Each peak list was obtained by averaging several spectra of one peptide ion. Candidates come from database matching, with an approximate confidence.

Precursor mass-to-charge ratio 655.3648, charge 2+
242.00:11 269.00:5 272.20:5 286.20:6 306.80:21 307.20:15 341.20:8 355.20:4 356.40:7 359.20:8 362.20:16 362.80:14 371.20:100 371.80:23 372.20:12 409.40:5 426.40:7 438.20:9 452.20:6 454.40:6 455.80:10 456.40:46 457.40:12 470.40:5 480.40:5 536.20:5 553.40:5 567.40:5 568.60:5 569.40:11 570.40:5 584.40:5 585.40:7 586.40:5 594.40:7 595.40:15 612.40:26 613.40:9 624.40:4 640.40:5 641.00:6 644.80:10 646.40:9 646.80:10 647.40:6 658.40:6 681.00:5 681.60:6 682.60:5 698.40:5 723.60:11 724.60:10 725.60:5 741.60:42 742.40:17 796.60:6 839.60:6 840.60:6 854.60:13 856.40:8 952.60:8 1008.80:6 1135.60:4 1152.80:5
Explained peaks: 272.20 is y2 | 359.20 is y3 | 456.40 is y4 | 612.40 is y5 | 741.60 is y6 | 371.20 is y6++ | 856.40 is y7 | 584.40 is y10++ | 242.00 is b3 | 341.20 is b4 | 454.40 is b5 | 569.40 is b6 | 698.40 is b7 | 854.60 is b8 | 1135.60 is b11 | 438.20 is y4-H2O | 594.40 is y5-H2O | 595.40 is y5-NH3 | 362.20 is y6-H2O++ | 952.60 is y8-NH3 | 426.40 is a5 | 646.40 is prec-H2O++ | 457.40 is y4 iso1 | 613.40 is y5 iso1 | 742.40 is y6 iso1
Likeliest peptide: AAVVLDERPSPR
Estimated confidence: very strong, 99%
Also possible: none close
Elemental formula: C56H96N18O18
Calculated mass: 1308.7150 Da
Backbone bonds with an ion: 10 of 11

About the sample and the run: Sample species: Danio rerio. Ion dissociation was performed by CID. The fragment scans are low resolution (about ±0.5 m/z).